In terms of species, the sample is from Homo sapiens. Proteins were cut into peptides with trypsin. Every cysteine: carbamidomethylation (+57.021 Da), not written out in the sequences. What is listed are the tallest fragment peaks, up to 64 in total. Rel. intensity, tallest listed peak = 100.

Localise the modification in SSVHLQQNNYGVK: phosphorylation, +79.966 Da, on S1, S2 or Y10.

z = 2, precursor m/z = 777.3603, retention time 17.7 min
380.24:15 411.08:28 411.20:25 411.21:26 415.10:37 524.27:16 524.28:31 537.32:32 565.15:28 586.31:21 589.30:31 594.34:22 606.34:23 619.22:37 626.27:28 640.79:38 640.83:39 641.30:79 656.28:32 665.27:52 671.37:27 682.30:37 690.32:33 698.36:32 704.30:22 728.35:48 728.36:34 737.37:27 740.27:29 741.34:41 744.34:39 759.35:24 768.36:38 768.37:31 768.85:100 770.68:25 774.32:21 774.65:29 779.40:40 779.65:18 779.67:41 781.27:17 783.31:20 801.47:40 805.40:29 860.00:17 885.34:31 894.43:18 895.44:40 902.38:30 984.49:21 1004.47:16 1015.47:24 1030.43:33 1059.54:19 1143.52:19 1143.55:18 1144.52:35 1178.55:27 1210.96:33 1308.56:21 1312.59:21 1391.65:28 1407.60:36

Ion evidence (y10^2+ at 640.79, y11^2+ at 690.32 and y8 at 1030.43) fits Y10, not S2. The assignment to Y10 agrees with y10^2+ at 640.79, y11^2+ at 690.32 and y8 at 1030.43, while the assignment to S1 does not. With the modification at Y10, the peptide reads SSVHLQQNNY[Phospho]GVK.

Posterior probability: 0.99
Peak identities:
* 774.32 = y6
* 902.38 = y7
* 1030.43 = y8
* 1143.52 = y9
* 640.79 = y10^2+
* 690.32 = y11^2+
* 411.20 = b4
* 524.28 = b5
* 894.43 = b8
* 626.27 = b10^2+
* 1308.56 = b11
* 1407.60 = b12
* 704.30 = b12^2+
* 885.34 = y7-NH3
* 728.36 = p-H3PO4^2+
* 768.36 = p-H2O^2+
* 768.85 = p-NH3^2+
* 415.10 = internal-NY[Phospho]G